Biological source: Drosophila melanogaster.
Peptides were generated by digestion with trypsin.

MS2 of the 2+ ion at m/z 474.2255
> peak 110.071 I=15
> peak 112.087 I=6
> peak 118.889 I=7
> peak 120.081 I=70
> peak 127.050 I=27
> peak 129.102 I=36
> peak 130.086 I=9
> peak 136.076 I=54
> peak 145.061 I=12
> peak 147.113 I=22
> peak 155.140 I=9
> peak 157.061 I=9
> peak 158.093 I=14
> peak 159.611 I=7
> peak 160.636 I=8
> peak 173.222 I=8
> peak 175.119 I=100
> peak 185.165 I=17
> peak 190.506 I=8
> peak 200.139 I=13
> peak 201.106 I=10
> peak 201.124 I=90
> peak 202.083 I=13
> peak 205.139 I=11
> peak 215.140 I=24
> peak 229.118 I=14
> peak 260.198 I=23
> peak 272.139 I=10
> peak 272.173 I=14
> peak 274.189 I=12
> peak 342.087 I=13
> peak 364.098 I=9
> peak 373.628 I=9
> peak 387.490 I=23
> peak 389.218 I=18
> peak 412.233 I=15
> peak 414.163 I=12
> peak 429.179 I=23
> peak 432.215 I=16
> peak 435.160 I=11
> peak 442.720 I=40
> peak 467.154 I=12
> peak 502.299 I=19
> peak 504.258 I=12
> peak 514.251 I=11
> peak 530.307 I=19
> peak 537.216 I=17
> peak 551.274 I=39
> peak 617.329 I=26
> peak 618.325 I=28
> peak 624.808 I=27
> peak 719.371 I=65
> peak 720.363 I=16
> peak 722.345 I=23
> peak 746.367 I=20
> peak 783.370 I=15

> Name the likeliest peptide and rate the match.
1) SNEDLVDR	high, 98%

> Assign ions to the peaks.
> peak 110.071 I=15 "none"
> peak 112.087 I=6 "immonium R-NH3"
> peak 118.889 I=7 "none"
> peak 120.081 I=70 "none"
> peak 127.050 I=27 "none"
> peak 129.102 I=36 "none"
> peak 130.086 I=9 "none"
> peak 136.076 I=54 "none"
> peak 145.061 I=12 "none"
> peak 147.113 I=22 "none"
> peak 155.140 I=9 "none"
> peak 157.061 I=9 "none"
> peak 158.093 I=14 "y1-NH3+"
> peak 159.611 I=7 "none"
> peak 160.636 I=8 "none"
> peak 173.222 I=8 "none"
> peak 175.119 I=100 "y1+"
> peak 185.165 I=17 "none"
> peak 190.506 I=8 "none"
> peak 200.139 I=13 "none"
> peak 201.106 I=10 "none"
> peak 201.124 I=90 "none"
> peak 202.083 I=13 "b2+"
> peak 205.139 I=11 "none"
> peak 215.140 I=24 "none"
> peak 229.118 I=14 "none"
> peak 260.198 I=23 "none"
> peak 272.139 I=10 "y2-H2O+"
> peak 272.173 I=14 "none"
> peak 274.189 I=12 "none"
> peak 342.087 I=13 "none"
> peak 364.098 I=9 "none"
> peak 373.628 I=9 "none"
> peak 387.490 I=23 "none"
> peak 389.218 I=18 "y3+"
> peak 412.233 I=15 "none"
> peak 414.163 I=12 "none"
> peak 429.179 I=23 "none"
> peak 432.215 I=16 "none"
> peak 435.160 I=11 "none"
> peak 442.720 I=40 "none"
> peak 467.154 I=12 "none"
> peak 502.299 I=19 "y4+"
> peak 504.258 I=12 "none"
> peak 514.251 I=11 "none"
> peak 530.307 I=19 "none"
> peak 537.216 I=17 "none"
> peak 551.274 I=39 "none"
> peak 617.329 I=26 "y5+"
> peak 618.325 I=28 "none"
> peak 624.808 I=27 "none"
> peak 719.371 I=65 "none"
> peak 720.363 I=16 "none"
> peak 722.345 I=23 "none"
> peak 746.367 I=20 "y6+"
> peak 783.370 I=15 "none"